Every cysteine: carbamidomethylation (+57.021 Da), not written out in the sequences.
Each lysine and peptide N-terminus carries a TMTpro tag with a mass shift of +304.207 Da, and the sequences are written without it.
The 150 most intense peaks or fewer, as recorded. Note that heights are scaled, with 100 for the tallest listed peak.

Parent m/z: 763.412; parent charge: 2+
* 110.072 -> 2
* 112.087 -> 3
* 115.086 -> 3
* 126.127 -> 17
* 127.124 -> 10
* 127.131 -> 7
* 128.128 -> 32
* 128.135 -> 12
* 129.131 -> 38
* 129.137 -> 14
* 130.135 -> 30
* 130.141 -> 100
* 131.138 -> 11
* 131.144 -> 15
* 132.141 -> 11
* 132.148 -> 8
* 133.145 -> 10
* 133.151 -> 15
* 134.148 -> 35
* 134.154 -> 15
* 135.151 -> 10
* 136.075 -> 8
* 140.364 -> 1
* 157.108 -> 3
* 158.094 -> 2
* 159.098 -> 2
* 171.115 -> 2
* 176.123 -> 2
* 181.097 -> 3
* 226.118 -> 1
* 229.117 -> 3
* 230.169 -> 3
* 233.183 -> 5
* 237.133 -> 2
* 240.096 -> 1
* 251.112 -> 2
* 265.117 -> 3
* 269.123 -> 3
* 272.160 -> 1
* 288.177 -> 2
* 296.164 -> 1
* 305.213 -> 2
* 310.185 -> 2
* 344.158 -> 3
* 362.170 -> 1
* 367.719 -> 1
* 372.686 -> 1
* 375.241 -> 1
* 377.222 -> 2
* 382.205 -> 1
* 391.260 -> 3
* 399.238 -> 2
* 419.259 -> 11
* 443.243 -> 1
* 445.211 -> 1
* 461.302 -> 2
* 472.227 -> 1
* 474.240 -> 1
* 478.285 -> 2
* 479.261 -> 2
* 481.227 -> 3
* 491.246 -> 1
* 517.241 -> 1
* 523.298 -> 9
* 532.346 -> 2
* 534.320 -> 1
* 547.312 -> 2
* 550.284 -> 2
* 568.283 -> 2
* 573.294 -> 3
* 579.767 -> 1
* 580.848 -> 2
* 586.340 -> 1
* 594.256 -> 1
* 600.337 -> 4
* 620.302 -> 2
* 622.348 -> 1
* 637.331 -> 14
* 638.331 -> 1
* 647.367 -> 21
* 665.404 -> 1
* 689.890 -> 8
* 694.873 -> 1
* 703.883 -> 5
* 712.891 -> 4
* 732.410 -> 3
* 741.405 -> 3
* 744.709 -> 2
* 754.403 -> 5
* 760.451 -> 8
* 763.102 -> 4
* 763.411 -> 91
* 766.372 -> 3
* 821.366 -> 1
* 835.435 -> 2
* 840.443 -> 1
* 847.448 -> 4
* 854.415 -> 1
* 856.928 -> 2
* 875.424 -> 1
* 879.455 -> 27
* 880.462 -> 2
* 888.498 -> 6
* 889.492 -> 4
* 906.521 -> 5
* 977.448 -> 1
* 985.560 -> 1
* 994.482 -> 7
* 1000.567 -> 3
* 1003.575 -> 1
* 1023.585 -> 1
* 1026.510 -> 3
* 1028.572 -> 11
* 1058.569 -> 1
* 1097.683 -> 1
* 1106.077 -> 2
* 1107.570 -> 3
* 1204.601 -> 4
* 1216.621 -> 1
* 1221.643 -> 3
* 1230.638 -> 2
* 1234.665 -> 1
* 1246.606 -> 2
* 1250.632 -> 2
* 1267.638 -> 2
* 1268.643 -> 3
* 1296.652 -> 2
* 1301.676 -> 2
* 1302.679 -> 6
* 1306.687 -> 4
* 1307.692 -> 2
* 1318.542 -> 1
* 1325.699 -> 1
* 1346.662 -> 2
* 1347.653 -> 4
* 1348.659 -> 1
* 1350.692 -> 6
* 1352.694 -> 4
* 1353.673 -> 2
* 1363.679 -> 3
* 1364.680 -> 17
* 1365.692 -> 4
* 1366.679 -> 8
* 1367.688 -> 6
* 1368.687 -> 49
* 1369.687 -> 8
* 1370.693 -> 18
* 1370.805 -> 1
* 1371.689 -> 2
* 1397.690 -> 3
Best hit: NLDIERPTYT - 0.99
Formula: C61[13C]7H109N15[15N]2O22
Calculated monoisotopic mass: 1524.8109 Da
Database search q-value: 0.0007
Specificity: one end was not made by the enzyme
Order not shown by the fragments: P7-T8
Marked peaks:
- 112.087: Imm-R-NH3
- 126.127: tag reporter
- 127.124: tag reporter
- 127.131: tag reporter
- 128.128: tag reporter
- 128.135: tag reporter
- 129.131: tag reporter
- 129.137: tag reporter
- 130.135: tag reporter
- 130.141: tag reporter
- 131.138: tag reporter
- 131.144: tag reporter
- 132.141: tag reporter
- 132.148: tag reporter
- 133.145: tag reporter
- 133.151: tag reporter
- 134.148: tag reporter
- 134.154: tag reporter
- 135.151: tag reporter
- 136.075: Imm-Y
- 265.117: y2-H2O
- 305.213: cleaved tag
- 344.158: PTY-H2O internal
- 362.170: PTY internal
- 391.260: a1
- 399.238: IER internal
- 419.259: b1
- 481.227: y4
- 523.298: b6 2+
- 532.346: b2
- 620.302: y5-NH3
- 622.348: b8 2+
- 637.331: y5
- 638.331: y5 13C
- 647.367: b3
- 694.873: b9-H2O 2+
- 703.883: b9 2+
- 754.403: precursor-H2O 2+
- 760.451: b4
- 763.411: precursor 2+
- 766.372: y6
- 879.455: y7
- 880.462: y7 13C
- 977.448: y8-NH3
- 994.482: y8
- 1028.572: b6-NH3
- 1107.570: y9

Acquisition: The origin of the sample is Homo sapiens. Experimental condition: run type: fraction series; material: spinal cord tissue; extract: high-pH reversed-phase peptide fraction; fraction: 62. The peptides result from digestion with trypsin. Instrument: Orbitrap Astral, HCD.